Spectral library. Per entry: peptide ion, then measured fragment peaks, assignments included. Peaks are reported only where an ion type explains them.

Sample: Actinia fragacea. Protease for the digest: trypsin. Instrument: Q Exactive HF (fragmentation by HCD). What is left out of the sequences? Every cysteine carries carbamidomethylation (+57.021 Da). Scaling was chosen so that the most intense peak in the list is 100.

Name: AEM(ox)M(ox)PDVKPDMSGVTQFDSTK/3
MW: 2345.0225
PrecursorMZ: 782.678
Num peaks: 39
101.071 12 Imm-Q
102.055 19 Imm-E
120.080 18 Imm-F
129.102 100 y1-H2O
130.086 12 y1-NH3
147.112 47 y1
173.091 31 a2
201.086 31 b2
248.159 13 y2
312.154 40 int PDV
330.111 15 b3-H2O
335.191 36 y3
348.121 61 b3
360.120 11 int M(ox)PD
431.157 16 b4-CH4SO
440.248 33 int PDVK
459.189 11 b8-NH3++
478.193 12 int QFDS
495.154 16 b4
507.155 12 int M(ox)M(ox)PD
597.283 31 y5
706.816 12 y13++
708.312 12 y6-NH3
725.341 30 y6
742.301 15 b7-CH4SO
761.343 30 precursor-CH4SO+++
770.865 30 y14++
776.672 12 precursor-H2O+++
820.400 11 y15++
820.895 15 y15++ isotope
826.390 85 y7
926.440 76 y17++
982.479 39 y9
999.952 21 y18++
1069.509 35 y10
1073.469 10 y19++
1200.546 33 y11
1315.573 13 y12
1412.630 93 y13
ID confidence: 99%

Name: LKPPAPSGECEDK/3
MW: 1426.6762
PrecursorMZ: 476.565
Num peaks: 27
102.055 16 Imm-E
129.102 100 y1-H2O
130.086 13 y1-NH3
133.042 6 Imm-C(cam)
147.112 22 y1
242.185 6 b2
262.138 11 y2
266.149 23 int PPA
391.180 3 y3
394.243 4 int KPPA
405.105 3 int CED
419.263 3 b4-NH3
461.182 19 y8++
490.302 7 b5-NH3
507.327 4 b5
536.221 3 y10-H2O++
545.224 3 y10++
551.210 8 y4
584.749 9 y11-H2O++
593.754 19 y11++
657.804 3 y12++
737.267 12 y6
806.290 4 y7-H2O
824.306 25 y7
903.345 5 y8-H2O
921.357 17 y8
1089.440 5 y10
ID confidence: 99%

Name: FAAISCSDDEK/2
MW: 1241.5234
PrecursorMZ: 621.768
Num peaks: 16
102.055 28 Imm-E
120.081 99 Imm-F
129.102 100 y1-H2O
130.086 28 y1-NH3
133.043 28 Imm-C(cam)
147.112 66 y1
191.118 32 a2
219.112 62 b2
258.144 23 y2-H2O
276.156 13 y2
290.149 49 b3
593.242 16 y5
753.268 23 y6
840.301 68 y7
953.378 29 y8
1024.422 57 y9
ID confidence: 99%

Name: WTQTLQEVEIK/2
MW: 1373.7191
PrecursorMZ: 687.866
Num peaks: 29
101.071 29 Imm-Q
129.102 34 y1-H2O
130.086 17 y1-NH3
147.112 30 y1
159.091 100 Imm-W
260.138 17 a2
260.196 30 y2
288.133 24 b2
331.159 6 int TQT
371.190 9 int LQE
371.227 11 y3-H2O
389.237 20 y3
470.256 13 int LQEV
472.239 6 int TLQE
486.217 6 int QEVE
488.305 19 y4
500.209 13 b4-NH3
535.293 20 y9-H2O++
617.349 23 y5
679.346 6 precursor-NH3++
728.377 20 y6-NH3
745.407 28 y6
858.489 36 y7
870.391 6 b7-NH3
959.535 52 y8
1069.580 7 y9-H2O
1070.559 17 y9-NH3
1087.596 38 y9
1188.643 24 y10
ID confidence: 99%

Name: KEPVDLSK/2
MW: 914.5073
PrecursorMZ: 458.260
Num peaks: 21
101.107 6 a1
102.055 8 Imm-E
129.102 100 y1-H2O
130.086 7 y1-NH3
147.112 16 y1
216.133 3 y2-H2O
234.144 9 y2
240.133 28 b2-H2O
241.117 5 b2-NH3
258.143 11 b2
312.154 19 int PVD
329.690 9 y6++
347.227 10 y3
425.237 8 int PVDL
462.253 8 y4
512.269 6 int PVDLS
561.323 5 y5
640.361 2 y6-H2O
658.374 61 y6
769.405 5 b7
787.421 9 y7
ID confidence: 99%